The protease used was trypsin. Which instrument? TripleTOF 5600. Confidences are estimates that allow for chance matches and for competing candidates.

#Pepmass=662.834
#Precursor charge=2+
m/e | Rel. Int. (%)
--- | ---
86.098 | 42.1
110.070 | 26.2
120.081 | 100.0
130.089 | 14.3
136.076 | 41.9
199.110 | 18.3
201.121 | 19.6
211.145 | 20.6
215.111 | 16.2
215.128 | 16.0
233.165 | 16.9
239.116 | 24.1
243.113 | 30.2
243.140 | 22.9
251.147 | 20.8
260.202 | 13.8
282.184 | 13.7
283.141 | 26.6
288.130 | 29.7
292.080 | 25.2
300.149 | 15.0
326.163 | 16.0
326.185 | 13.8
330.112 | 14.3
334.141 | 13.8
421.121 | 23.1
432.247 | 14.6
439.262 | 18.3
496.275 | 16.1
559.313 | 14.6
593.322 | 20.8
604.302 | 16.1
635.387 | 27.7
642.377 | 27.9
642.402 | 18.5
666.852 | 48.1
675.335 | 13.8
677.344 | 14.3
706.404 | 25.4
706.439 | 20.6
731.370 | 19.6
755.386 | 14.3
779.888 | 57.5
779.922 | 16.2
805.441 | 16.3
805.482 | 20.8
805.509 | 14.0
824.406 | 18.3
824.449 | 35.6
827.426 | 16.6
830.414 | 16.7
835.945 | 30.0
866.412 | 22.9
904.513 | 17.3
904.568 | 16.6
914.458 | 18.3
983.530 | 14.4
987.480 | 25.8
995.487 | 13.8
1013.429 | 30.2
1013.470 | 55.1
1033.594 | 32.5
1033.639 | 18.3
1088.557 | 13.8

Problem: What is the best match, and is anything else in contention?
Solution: MC(+57.02)EVVLGEFLK, confident

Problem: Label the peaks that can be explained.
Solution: 593.322 (y5); 706.404 (y6 +L); 805.482 (y7 +V); 904.568 (y8 +V); 1033.594 (y9 +E); 292.080 (b2 +MC(+57.02)); 421.121 (b3 +E); 334.141 (int(GEF)); 86.098 (immonium L/I); 120.081 (immonium F)

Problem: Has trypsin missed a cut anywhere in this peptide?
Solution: It has none.

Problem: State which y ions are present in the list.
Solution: y5, y6, y7, y8 and y9.

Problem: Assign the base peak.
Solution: The m/z 120.081 peak is immonium F, meaning the immonium ion of phenylalanine.